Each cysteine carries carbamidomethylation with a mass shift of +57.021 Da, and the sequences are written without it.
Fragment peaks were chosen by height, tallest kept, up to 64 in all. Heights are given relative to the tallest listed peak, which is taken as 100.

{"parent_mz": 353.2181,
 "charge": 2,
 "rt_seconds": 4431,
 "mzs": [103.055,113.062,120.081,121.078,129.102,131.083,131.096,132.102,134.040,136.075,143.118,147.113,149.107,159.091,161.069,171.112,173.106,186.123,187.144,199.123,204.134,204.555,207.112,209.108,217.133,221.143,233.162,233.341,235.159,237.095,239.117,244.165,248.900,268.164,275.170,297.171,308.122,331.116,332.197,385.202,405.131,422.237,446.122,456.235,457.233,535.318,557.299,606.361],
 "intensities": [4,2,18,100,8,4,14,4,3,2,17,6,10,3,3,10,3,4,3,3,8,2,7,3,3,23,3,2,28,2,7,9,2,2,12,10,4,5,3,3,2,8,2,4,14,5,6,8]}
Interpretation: VAIFAGK
Conf.: firm
Other contenders: nothing close
Mass error: -0.7 ppm
Intensity explained: 26%
Backbone bonds with an ion: 6 of 6
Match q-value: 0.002
Protein match: Alpha-1,4 glucan phosphorylase (LOC112283731, A0A2K1KEE7)
Location: 594-600
Protein's organism: Physcomitrium patens
Peak annotations:
120.08  imm F
129.10  y1-H2O
143.12  a2
147.11  y1
171.11  b2
186.12  y2-H2O
204.13  y2
268.16  y5++
275.17  y3
332.20  AIF internal
422.24  y4
535.32  y5
606.36  y6

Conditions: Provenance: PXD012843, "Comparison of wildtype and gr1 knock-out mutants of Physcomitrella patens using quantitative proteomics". The sample under study is from Physcomitrium patens. Sample conditions: material: protonema; treatment: high light; time: 1 h; mixed genotypes: wild type background (plastid roGFP2 sensor line) and gr1 knockout. For digestion, trypsin was used. The spectra come from Q Exactive, and fragmentation was by HCD.